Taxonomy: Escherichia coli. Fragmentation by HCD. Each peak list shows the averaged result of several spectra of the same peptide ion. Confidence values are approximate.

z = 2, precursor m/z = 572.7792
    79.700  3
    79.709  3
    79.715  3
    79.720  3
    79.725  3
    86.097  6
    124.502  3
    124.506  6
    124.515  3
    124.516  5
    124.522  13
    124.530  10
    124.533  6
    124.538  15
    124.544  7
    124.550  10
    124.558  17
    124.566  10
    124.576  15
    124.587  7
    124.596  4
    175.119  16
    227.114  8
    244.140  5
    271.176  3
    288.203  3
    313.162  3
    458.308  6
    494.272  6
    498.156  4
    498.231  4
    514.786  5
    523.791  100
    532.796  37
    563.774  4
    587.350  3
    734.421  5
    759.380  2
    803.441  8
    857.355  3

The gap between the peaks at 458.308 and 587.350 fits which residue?
The gap equals 129.042 and corresponds to glutamate (E), which has a residue mass of 129.043.

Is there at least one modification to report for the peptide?
Yes. What should be reported: phosphorylation on S3.

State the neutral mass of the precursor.
By the relation M = (m/z − 1.00728) × 2, M is 1143.544 Da.

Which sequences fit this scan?
SRS[Phospho]FEAVIR, probability 98%

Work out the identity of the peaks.
86.097 is imm(L/I), 175.119 is y1, 227.114 is b2-NH3, 244.140 is b2, 271.176 is y2-NH3, 288.203 is y2, 313.162 is b3-H3PO4, 458.308 is y4, 523.791 is prec-H3PO4 2+, 563.774 is prec-H2O 2+, 587.350 is y5, 734.421 is y6, 759.380 is b7-H3PO4, 803.441 is y7-H3PO4, 857.355 is b7

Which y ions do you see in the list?
y1, y2, y4, y5 and y6.

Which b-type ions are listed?
b2 and b7.